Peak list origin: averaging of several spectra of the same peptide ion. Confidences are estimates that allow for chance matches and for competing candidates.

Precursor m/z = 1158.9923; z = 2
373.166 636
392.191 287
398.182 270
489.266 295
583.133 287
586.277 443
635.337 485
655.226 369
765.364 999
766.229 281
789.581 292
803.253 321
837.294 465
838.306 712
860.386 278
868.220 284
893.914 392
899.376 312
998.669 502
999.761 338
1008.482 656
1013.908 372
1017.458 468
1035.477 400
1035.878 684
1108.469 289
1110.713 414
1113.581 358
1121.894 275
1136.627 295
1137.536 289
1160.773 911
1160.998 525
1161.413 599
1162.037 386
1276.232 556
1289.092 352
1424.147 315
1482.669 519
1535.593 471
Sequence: STSDSC[+57.0215]QATNEEEIFEVQDK
Conf.: 0.60
Assignments: 373.17 = y3-NH3, 489.27 = y4, 765.36 = y6, 837.29 = b8, 1535.59 = b14-NH3

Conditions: The sample analysed here came from Zea mays. Fragment ions were generated by CID.